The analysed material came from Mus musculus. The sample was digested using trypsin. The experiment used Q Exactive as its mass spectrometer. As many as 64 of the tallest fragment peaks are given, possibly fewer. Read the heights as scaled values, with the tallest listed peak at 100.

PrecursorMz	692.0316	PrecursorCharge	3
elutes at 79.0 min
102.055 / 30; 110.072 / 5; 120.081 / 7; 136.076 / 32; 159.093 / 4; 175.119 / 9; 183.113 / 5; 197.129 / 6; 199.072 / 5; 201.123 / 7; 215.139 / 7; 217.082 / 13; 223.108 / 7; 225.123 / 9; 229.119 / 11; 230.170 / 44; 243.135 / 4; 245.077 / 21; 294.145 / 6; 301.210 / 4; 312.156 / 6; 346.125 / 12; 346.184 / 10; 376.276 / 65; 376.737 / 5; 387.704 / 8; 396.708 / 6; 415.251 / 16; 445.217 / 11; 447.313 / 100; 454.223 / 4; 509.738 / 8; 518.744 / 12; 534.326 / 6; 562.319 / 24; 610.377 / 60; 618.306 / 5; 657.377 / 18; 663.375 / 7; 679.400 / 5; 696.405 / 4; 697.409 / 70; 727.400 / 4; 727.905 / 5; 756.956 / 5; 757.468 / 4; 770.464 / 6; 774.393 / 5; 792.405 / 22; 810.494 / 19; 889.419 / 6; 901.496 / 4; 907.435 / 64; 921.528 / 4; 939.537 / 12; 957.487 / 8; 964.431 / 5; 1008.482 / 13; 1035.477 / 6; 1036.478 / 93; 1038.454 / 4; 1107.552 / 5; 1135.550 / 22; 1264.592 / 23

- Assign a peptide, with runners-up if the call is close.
  (+229.16)-ANFETDEVELSYAK(+229.16) [99%]

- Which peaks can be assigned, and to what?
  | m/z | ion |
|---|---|
| 102.06 | E immonium |
| 120.08 | F immonium |
| 136.08 | Y immonium |
| 183.11 | int LS-H2O |
| 199.07 | int TD-H2O |
| 201.12 | int LS |
| 215.14 | int EL-CO |
| 217.08 | int TD |
| 225.12 | int EL-H2O |
| 229.12 | int EV |
| 230.17 | intact tag |
| 243.14 | int EL |
| 245.08 | int DE |
| 301.21 | b1 |
| 346.13 | int ETD |
| 376.28 | y1 |
| 415.25 | b2 |
| 447.31 | y2 |
| 534.33 | a3 |
| 562.32 | b3 |
| 610.38 | y3 |
| 679.40 | y4-H2O |
| 697.41 | y4 |
| 774.39 | b5-H2O |
| 792.41 | b5 |
| 810.49 | y5 |
| 889.42 | b6-H2O |
| 907.44 | b6 |
| 921.53 | y6-H2O |
| 939.54 | y6 |
| 1008.48 | a7 |
| 1036.48 | b7 |
| 1107.55 | a8 |
| 1135.55 | b8 |
| 1264.59 | b9 |

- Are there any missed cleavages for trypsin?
  Zero.

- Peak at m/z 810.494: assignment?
  Peak at m/z 810.494, assigned y5: the last 5 residues (LSYAK), charge 1+.

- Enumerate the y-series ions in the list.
  y1, y2, y3, y4, y5 and y6.